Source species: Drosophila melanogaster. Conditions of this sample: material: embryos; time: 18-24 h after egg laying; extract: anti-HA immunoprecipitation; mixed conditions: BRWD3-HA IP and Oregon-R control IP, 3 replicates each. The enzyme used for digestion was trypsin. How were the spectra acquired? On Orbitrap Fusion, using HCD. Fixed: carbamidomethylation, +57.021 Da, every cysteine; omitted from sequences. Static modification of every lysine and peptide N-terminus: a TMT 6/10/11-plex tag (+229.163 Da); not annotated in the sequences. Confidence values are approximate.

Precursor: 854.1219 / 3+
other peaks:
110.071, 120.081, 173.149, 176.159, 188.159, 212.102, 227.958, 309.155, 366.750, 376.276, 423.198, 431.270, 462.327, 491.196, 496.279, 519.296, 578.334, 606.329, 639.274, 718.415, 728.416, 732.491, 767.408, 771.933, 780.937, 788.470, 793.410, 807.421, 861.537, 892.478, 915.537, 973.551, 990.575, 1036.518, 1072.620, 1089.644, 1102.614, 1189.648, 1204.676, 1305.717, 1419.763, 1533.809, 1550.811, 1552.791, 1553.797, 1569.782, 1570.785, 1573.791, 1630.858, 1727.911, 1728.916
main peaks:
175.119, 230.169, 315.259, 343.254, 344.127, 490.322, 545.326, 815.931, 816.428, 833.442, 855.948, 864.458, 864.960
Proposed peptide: LFPMDPPNNTDVEESIKR, secure, 99%
Modified residues: only the fixed ones; Monoisotopic mass: 2559.3409 Da; Intensity explained: 82%; Cleavages seen: 14 of 17; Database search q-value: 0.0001; Precursor neutral mass: 2559.344 Da
Fragment annotation: imm(F) = 120.081; y1 = 175.119; internal PN = 212.102; cleaved tag = 230.169; internal PPN = 309.155; a1 = 315.259; b1 = 343.254; internal PMD = 344.127; y4^2 = 366.750; internal PPNN = 423.198; y5^2 = 431.270; a2 = 462.327; b2 = 490.322; internal FPMD = 491.196; y7^2 = 545.326; internal PPNNTD = 639.274; b4 = 718.415; y4 = 732.491; y11^2 = 767.408; y12-NH3^2 = 807.421; y12^2 = 815.931; y12^2 M+1 = 816.428; b5 = 833.442; y13-NH3^2 = 855.948; y5 = 861.537; y13^2 = 864.458; y13^2 M+1 = 864.960; y6-NH3 = 973.551; y6 = 990.575; y7-NH3 = 1072.620; y7 = 1089.644; y8 = 1204.676; y9 = 1305.717; y10 = 1419.763; y11 = 1533.809; b12 = 1570.785; y12 = 1630.858; y13 = 1727.911; y13 M+1 = 1728.916